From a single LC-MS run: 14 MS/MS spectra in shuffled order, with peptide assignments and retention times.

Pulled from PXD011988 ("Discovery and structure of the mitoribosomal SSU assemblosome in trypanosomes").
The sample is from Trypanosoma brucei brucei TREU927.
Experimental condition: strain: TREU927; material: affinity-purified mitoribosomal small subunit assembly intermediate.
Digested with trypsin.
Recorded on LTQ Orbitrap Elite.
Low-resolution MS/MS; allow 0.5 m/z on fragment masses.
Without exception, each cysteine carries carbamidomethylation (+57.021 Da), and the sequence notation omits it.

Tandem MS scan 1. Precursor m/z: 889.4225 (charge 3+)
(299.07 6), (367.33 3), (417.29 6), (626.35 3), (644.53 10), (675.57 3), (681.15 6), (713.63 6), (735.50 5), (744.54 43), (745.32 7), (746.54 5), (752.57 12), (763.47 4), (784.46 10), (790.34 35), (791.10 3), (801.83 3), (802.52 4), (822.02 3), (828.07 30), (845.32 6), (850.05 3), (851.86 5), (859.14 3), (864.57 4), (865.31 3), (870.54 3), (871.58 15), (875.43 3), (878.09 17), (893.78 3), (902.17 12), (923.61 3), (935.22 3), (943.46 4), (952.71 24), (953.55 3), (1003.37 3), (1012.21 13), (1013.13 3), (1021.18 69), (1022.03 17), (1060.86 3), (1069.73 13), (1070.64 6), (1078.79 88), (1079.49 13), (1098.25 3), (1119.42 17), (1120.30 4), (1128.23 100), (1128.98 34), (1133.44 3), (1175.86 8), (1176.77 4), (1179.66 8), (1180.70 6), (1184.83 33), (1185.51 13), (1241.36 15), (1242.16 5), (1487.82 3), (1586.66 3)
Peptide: GQIIVDHTTVDAETSRECAHEAAR
Reliability: 99%
Other contenders: none in contention
Fragment assignments: 626.35 -> b_6 | 644.53 -> y_11++ | 744.54 -> y_13++ | 752.57 -> y_20+++ | 763.47 -> b_7 | 790.34 -> y_21+++ | 801.83 -> y_14++ | 828.07 -> y_22+++ | 864.57 -> b_8 | 902.17 -> y_16++ | 952.71 -> y_17++ | 1012.21 -> y_18-H2O++ | 1021.18 -> y_18++ | 1069.73 -> y_19-H2O++ | 1078.79 -> y_19++ | 1119.42 -> y_20-H2O++ or y_20-NH3++ | 1128.23 -> y_20++ | 1175.86 -> b_21++ or y_21-H2O++ | 1179.66 -> b_11 | 1180.70 -> b_11 isotope | 1184.83 -> y_21++ | 1241.36 -> y_22++ | 1487.82 -> y_13
RT (min): 16.3

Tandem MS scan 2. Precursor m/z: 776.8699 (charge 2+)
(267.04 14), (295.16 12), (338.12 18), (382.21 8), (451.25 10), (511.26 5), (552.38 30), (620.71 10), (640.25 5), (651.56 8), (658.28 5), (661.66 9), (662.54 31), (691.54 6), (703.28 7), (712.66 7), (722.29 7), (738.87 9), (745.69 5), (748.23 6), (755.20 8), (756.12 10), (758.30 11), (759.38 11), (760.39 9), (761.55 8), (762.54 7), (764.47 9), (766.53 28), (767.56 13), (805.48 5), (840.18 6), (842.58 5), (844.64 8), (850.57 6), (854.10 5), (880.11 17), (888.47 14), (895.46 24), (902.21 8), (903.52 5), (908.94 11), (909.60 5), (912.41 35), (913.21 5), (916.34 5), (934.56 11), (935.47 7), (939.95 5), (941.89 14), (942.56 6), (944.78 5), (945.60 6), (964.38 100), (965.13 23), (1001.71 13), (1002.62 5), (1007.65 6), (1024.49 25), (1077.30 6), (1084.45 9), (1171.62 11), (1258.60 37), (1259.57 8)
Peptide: FFSFEEDVTIYR
Reliability: 99%
Other contenders: none in contention
Fragment assignments: 267.04 -> a_2 | 295.16 -> b_2 | 338.12 -> y_2 | 382.21 -> b_3 | 451.25 -> y_3 | 511.26 -> b_4-H2O | 552.38 -> y_4 | 640.25 -> b_5-H2O | 651.56 -> y_5 | 658.28 -> b_5 | 703.28 -> y_11++ | 759.38 -> a_6 | 766.53 -> y_6 | 767.56 -> y_6 isotope | 895.46 -> y_7 | 1024.49 -> y_8 | 1084.45 -> b_9-H2O | 1171.62 -> y_9 | 1258.60 -> y_10 | 1259.57 -> y_10 isotope
RT (min): 61.9

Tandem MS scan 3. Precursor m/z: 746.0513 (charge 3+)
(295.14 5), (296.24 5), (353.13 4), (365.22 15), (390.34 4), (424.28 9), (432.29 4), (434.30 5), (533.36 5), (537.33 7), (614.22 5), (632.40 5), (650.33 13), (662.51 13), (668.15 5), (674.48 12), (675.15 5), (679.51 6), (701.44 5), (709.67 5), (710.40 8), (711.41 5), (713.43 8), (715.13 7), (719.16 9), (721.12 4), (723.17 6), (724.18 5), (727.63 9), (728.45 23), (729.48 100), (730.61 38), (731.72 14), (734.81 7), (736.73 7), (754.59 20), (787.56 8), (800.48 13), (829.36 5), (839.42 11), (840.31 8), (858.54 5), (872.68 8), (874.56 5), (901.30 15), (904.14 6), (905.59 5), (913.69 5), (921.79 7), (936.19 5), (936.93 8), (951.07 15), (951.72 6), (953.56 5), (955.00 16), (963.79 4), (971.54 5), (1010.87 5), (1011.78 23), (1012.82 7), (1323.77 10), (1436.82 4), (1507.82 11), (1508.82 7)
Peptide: (pyro)-QLQALLSHYGNDLAPELSQR
Reliability: 99%
Other contenders: none in contention
Fragment assignments: 353.13 -> b_3 | 365.22 -> y_6++ | 390.34 -> y_3 | 424.28 -> b_4 | 537.33 -> b_5 | 650.33 -> b_6 | 662.51 -> b_12++ | 719.16 -> b_13++ | 729.48 -> y_6 | 730.61 -> y_6 isotope | 754.59 -> b_14++ | 800.48 -> y_7 | 858.54 -> b_16-H2O++ | 874.56 -> b_8 | 913.69 -> y_8 | 1323.77 -> b_12 | 1436.82 -> b_13 | 1507.82 -> b_14 | 1508.82 -> b_14 isotope
RT (min): 76.7

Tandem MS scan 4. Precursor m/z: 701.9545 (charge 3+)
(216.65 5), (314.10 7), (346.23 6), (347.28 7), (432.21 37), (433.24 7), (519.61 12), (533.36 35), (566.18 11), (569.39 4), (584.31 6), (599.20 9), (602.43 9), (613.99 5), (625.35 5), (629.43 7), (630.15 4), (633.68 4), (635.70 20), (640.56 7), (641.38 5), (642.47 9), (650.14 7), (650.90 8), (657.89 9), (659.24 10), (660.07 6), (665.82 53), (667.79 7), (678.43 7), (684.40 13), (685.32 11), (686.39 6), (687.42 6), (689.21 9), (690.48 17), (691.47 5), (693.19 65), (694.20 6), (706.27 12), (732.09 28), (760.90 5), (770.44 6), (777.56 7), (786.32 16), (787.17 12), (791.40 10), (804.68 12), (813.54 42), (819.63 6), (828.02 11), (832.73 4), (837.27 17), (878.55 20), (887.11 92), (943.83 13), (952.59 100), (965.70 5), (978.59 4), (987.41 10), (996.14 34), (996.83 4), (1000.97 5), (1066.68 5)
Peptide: LSMFYAHESCGQCTPCR
Reliability: 99%
Other contenders: none in contention
Fragment assignments: 216.65 -> y_3++ | 347.28 -> y_5++ | 432.21 -> y_3 | 433.24 -> y_3 isotope | 519.61 -> y_8++ | 533.36 -> y_4 | 613.99 -> b_10++ | 635.70 -> y_15+++ | 642.47 -> b_11++ or b_5 | 693.19 -> y_5 | 694.20 -> y_5 isotope | 706.27 -> b_12++ | 732.09 -> y_12++ | 786.32 -> b_13++ | 813.54 -> y_13++ | 828.02 -> b_14-H2O++ | 837.27 -> b_14++ | 878.55 -> y_7 | 887.11 -> y_14++ | 952.59 -> y_15++ | 965.70 -> b_16++ | 996.14 -> y_16++ | 1066.68 -> b_9
RT (min): 23.2

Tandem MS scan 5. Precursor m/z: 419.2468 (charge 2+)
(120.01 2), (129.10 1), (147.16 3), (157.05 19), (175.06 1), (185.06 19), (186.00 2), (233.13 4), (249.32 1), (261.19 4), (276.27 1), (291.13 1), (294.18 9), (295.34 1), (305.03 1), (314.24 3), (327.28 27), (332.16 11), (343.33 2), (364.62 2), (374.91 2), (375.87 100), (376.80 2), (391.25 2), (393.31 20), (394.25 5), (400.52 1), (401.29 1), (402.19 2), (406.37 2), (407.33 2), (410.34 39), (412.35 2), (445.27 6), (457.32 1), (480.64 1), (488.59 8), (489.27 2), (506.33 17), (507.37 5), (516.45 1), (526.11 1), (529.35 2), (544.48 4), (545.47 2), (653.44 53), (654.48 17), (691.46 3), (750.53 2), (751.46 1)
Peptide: SPFIVFK
Reliability: 99%
Other contenders: none in contention
Fragment assignments: 120.01 -> immonium F | 147.16 -> y_1 | 157.05 -> a_2 | 185.06 -> b_2 | 294.18 -> y_2 | 314.24 -> b_3-H2O | 327.28 -> y_5++ | 332.16 -> b_3 | 375.87 -> y_6++ | 393.31 -> y_3 | 394.25 -> y_3 isotope | 410.34 -> parent-H2O++ | 445.27 -> b_4 | 489.27 -> y_4-NH3 | 506.33 -> y_4 | 507.37 -> y_4 isotope | 544.48 -> b_5 | 653.44 -> y_5 | 654.48 -> y_5 isotope | 691.46 -> b_6 | 750.53 -> y_6 | 751.46 -> y_6 isotope
RT (min): 36.5

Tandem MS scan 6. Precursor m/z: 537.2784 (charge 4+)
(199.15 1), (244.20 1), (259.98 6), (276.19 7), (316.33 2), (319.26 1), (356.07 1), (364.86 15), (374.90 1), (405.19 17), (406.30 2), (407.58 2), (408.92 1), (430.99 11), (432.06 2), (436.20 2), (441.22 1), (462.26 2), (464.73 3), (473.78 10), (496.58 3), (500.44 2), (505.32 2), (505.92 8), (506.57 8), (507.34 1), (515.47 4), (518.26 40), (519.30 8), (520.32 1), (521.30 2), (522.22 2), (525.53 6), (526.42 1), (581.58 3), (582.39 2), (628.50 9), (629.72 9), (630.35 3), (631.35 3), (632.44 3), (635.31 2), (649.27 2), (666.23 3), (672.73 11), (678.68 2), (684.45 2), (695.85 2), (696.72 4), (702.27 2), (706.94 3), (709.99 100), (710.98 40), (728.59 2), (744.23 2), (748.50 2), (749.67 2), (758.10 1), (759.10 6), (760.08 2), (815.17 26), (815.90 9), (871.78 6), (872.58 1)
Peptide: MKPLCWGRPEYPLLETR
Reliability: 99%
Other contenders: none in contention
Fragment assignments: 276.19 -> y_2 | 364.86 -> y_6++ | 405.19 -> y_3 | 406.30 -> y_3 isotope | 473.78 -> b_11+++ | 515.47 -> b_8++ | 518.26 -> y_4 | 519.30 -> y_4 isotope | 628.50 -> b_10++ or y_10-H2O++ | 629.72 -> y_15+++ | 630.35 -> b_5 | 672.73 -> y_16+++ | 709.99 -> b_11++ | 759.10 -> y_12++ | 815.17 -> b_13++
RT (min): 42.3

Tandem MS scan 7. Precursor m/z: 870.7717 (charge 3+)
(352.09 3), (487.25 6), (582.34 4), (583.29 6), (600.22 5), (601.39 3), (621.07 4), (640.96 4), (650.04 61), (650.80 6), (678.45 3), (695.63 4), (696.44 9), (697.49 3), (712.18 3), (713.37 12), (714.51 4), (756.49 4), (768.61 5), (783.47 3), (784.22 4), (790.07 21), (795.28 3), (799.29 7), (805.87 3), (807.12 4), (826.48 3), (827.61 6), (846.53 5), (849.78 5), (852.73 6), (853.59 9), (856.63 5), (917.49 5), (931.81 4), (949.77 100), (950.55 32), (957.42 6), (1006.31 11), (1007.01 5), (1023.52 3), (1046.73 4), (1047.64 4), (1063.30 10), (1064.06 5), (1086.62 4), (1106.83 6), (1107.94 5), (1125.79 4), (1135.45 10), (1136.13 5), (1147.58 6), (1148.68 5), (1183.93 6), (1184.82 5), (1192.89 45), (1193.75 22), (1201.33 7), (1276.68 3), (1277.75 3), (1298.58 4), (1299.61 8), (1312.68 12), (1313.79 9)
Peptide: LIDGSNLPFGGKLPPFGTSYGMGER
Reliability: 99%
Other contenders: none in contention
Fragment assignments: 582.34 -> b_6-H2O | 600.22 -> b_6 | 650.04 -> y_12++ | 696.44 -> b_14-H2O++ or b_7-NH3 | 712.18 -> y_6 | 713.37 -> b_7 | 714.51 -> b_7 isotope | 790.07 -> y_15-H2O++ | 799.29 -> y_7 | 949.77 -> y_18++ or b_19++ | 1006.31 -> y_19++ | 1063.30 -> y_20++ | 1135.45 -> y_22++ | 1192.89 -> y_23++ | 1298.58 -> y_12 | 1312.68 -> b_13 | 1313.79 -> b_13 isotope
RT (min): 63.5

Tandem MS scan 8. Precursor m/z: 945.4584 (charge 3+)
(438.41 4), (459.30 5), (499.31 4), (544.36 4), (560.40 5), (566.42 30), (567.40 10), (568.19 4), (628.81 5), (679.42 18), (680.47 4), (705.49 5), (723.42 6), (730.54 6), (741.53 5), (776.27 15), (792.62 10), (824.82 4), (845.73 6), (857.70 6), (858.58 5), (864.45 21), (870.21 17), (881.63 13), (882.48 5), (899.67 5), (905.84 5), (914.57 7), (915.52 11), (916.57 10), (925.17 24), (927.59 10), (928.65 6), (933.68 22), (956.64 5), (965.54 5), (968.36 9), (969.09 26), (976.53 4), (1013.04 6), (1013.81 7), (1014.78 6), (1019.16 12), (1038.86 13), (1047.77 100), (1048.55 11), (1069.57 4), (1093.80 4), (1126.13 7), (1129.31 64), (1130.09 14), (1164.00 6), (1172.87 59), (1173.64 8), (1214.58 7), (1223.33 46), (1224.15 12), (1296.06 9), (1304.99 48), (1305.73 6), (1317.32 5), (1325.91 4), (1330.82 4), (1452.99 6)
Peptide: LLYTSYGTSSDCETYSTLLLPQHGK
Reliability: 99%
Other contenders: none in contention
Fragment assignments: 560.40 -> b_5-H2O | 566.42 -> y_5 | 567.40 -> y_5 isotope | 679.42 -> y_6 or y_12++ | 723.42 -> b_6-H2O | 730.54 -> b_13-H2O++ | 741.53 -> b_6 | 792.62 -> y_7 | 870.21 -> y_23+++ | 881.63 -> y_15++ | 899.67 -> b_8 | 925.17 -> y_16++ | 956.64 -> b_17-H2O++ | 965.54 -> b_17++ | 1013.04 -> b_18-H2O++ | 1019.16 -> y_18++ | 1038.86 -> y_19-H2O++ | 1047.77 -> y_19++ | 1093.80 -> y_10 | 1126.13 -> b_20-H2O++ | 1129.31 -> y_20++ | 1172.87 -> y_21++ | 1223.33 -> y_22++ | 1304.99 -> y_23++
RT (min): 51.7

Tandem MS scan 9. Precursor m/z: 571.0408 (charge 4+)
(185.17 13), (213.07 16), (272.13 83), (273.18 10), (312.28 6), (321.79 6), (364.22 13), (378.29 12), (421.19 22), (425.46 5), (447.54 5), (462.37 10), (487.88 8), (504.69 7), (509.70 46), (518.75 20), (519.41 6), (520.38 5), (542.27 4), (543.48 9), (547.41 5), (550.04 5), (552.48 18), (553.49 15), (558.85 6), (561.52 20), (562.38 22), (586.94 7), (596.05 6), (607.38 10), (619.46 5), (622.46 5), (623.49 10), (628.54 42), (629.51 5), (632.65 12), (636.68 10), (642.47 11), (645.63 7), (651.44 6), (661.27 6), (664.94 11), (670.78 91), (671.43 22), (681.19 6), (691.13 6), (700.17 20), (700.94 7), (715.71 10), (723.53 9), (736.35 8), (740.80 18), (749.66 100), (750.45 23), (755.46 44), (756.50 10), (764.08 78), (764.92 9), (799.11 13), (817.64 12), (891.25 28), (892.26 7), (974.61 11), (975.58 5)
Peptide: IQREDLPALPHFTDFNDPR
Reliability: 98%
Other contenders: none in contention
Fragment assignments: 272.13 -> y_2 | 321.79 -> b_5++ | 378.29 -> b_6++ | 462.37 -> b_8++ | 509.70 -> y_13+++ or b_9-H2O++ | 518.75 -> b_9++ | 623.49 -> y_10++ | 628.54 -> y_16+++ | 632.65 -> b_16+++ | 642.47 -> b_5 | 670.78 -> b_17+++ or y_11-H2O++ | 715.71 -> y_12++ | 723.53 -> y_18+++ | 755.46 -> b_6 | 756.50 -> b_6 isotope | 764.08 -> y_13++ | 817.64 -> b_14++ | 891.25 -> b_15++
RT (min): 45.9

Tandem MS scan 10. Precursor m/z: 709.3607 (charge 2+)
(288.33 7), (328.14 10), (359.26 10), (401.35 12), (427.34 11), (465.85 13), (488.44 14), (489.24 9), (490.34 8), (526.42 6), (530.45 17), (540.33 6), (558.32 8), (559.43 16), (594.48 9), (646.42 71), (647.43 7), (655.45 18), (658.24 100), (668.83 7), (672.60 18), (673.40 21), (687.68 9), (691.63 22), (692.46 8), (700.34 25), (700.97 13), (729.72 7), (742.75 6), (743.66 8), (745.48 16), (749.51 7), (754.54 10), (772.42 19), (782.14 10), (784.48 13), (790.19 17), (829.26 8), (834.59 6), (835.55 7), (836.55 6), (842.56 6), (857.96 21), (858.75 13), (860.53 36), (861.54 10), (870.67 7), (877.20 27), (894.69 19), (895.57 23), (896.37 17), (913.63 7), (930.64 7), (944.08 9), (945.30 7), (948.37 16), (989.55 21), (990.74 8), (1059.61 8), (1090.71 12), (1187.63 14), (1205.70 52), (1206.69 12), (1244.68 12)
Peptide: IVDTEDVSAEALR
Reliability: 99%
Other contenders: none in contention
Fragment assignments: 288.33 -> y_2 | 328.14 -> b_3 | 359.26 -> y_3 | 401.35 -> a_4 | 488.44 -> y_4 | 530.45 -> a_5 | 540.33 -> b_5-H2O | 558.32 -> b_5 | 559.43 -> y_5 | 646.42 -> y_6 | 647.43 -> y_6 isotope | 655.45 -> b_6-H2O | 673.40 -> b_6 | 700.34 -> parent-H2O++ | 745.48 -> y_7 | 772.42 -> b_7 | 842.56 -> y_8-H2O | 860.53 -> y_8 | 861.54 -> y_8 isotope | 930.64 -> b_9 | 989.55 -> y_9 | 990.74 -> y_9 isotope | 1059.61 -> b_10 | 1090.71 -> y_10 | 1187.63 -> y_11-H2O | 1205.70 -> y_11 | 1206.69 -> y_11 isotope
RT (min): 29.8

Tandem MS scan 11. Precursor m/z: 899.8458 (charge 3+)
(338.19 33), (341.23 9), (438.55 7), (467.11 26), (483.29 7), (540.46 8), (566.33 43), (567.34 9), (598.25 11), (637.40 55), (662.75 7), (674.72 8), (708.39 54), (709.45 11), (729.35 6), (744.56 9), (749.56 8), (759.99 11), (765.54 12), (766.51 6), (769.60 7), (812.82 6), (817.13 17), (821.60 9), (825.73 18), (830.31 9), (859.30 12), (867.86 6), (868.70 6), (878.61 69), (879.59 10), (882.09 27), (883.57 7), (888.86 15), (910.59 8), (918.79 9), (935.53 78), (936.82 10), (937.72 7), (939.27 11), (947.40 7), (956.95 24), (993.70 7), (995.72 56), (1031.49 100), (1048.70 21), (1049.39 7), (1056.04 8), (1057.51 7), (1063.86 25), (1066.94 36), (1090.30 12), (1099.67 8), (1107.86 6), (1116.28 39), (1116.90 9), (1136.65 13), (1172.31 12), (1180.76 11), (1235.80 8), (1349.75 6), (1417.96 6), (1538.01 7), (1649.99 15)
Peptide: AALLGPELTLQQISTILGGLAAVEYR
Reliability: 99%
Other contenders: none in contention
Fragment assignments: 338.19 -> y_2 | 341.23 -> a_4 | 566.33 -> y_4 | 567.34 -> y_4 isotope | 637.40 -> y_5 | 708.39 -> y_6 | 709.45 -> y_6 isotope | 759.99 -> b_15-H2O++ | 765.54 -> b_8 | 766.51 -> b_8 isotope | 821.60 -> y_7 | 825.73 -> b_16++ | 878.61 -> y_8 | 879.59 -> y_8 isotope | 882.09 -> b_17++ | 910.59 -> b_18++ | 935.53 -> y_9 | 939.27 -> b_19++ | 995.72 -> b_20++ | 1031.49 -> b_21++ | 1048.70 -> y_10 | 1066.94 -> b_22++ | 1116.28 -> b_23++ | 1136.65 -> y_21++ | 1180.76 -> b_24++ | 1235.80 -> b_12 | 1349.75 -> y_13 | 1649.99 -> b_16
RT (min): 110.6

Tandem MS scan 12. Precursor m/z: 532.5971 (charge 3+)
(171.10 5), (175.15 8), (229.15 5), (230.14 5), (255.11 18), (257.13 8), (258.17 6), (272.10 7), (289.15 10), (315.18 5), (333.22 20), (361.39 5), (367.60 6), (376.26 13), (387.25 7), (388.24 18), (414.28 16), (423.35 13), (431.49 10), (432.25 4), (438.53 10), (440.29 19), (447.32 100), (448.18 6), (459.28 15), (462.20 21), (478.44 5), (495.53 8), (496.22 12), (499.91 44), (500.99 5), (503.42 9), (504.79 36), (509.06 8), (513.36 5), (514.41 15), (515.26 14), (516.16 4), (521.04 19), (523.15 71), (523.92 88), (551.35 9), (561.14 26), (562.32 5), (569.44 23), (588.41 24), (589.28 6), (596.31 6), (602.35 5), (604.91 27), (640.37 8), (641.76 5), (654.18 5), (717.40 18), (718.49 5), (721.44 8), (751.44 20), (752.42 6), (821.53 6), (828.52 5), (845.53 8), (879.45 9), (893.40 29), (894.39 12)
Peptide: VGHTDLQQEEAVNR
Reliability: 99%
Other contenders: none in contention
Fragment assignments: 175.15 -> y_1 | 289.15 -> y_2 | 376.26 -> b_7++ | 388.24 -> y_3 | 414.28 -> y_7-H2O++ | 423.35 -> y_7++ | 431.49 -> b_8-H2O++ | 440.29 -> b_8++ | 459.28 -> y_4 | 496.22 -> b_9-NH3++ or b_9-H2O++ | 499.91 -> y_13+++ | 504.79 -> b_9++ | 569.44 -> b_10++ | 588.41 -> y_5 | 589.28 -> y_5 isotope | 604.91 -> b_11++ | 717.40 -> y_6 | 718.49 -> y_6 isotope | 751.44 -> b_7 | 752.42 -> b_7 isotope | 845.53 -> y_7 | 879.45 -> b_8
RT (min): 9.2

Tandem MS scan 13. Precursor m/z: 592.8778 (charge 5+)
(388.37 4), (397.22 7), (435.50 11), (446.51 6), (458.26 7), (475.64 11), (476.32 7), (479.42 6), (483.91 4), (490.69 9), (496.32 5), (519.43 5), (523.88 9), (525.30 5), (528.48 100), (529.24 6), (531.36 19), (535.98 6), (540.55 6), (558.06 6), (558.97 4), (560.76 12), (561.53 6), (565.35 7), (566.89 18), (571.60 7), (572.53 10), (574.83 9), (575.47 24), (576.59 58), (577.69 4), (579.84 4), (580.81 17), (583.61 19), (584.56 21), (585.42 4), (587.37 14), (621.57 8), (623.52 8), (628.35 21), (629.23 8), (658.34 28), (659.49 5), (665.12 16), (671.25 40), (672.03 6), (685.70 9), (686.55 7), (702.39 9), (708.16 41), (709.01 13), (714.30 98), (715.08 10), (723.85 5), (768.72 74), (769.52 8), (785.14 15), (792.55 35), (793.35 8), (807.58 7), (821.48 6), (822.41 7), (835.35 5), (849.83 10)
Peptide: REATEAYEEALEVVNSFHNWGESHR
Reliability: 95%
Other contenders: none in contention
Fragment assignments: 458.26 -> b_4 | 523.88 -> y_13+++ | 528.48 -> y_4 | 566.89 -> y_14+++ or b_10-H2O++ | 587.37 -> b_5 | 658.34 -> b_6 | 659.49 -> b_6 isotope | 671.25 -> y_17+++ | 714.30 -> y_18+++ | 768.72 -> y_19+++ | 785.14 -> y_13++ | 821.48 -> b_7 | 849.83 -> y_14++
RT (min): 63.7

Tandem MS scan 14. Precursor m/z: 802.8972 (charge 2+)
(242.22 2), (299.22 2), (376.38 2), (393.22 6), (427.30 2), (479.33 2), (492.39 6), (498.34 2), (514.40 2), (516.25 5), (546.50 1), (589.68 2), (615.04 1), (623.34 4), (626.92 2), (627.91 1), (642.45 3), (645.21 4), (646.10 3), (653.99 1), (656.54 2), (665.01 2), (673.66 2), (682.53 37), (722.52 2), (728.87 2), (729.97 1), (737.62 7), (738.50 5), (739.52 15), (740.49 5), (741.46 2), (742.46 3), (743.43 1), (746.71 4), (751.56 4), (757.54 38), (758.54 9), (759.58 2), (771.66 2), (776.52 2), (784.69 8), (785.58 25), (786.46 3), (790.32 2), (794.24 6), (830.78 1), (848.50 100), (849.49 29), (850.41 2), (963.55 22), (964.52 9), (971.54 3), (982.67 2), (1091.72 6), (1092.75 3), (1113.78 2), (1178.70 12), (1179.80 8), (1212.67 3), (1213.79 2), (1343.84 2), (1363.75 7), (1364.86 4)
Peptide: IQGQSKDPQMVMSR
Reliability: 99%
Other contenders: none in contention
Fragment assignments: 242.22 -> b_2 | 376.38 -> y_3-NH3 | 393.22 -> y_3 | 427.30 -> b_4 | 492.39 -> y_4 | 514.40 -> b_5 | 623.34 -> y_5 | 642.45 -> b_6 | 682.53 -> y_12++ | 737.62 -> y_13-H2O++ | 739.52 -> b_7-H2O | 746.71 -> y_13++ | 751.56 -> y_6 | 757.54 -> b_7 | 758.54 -> b_7 isotope | 794.24 -> parent-H2O++ | 848.50 -> y_7 | 849.49 -> y_7 isotope | 963.55 -> y_8 | 964.52 -> y_8 isotope | 1091.72 -> y_9 | 1092.75 -> y_9 isotope | 1178.70 -> y_10 | 1179.80 -> y_10 isotope | 1212.67 -> b_11 | 1213.79 -> b_11 isotope | 1363.75 -> y_12 | 1364.86 -> y_12 isotope
RT (min): 10.9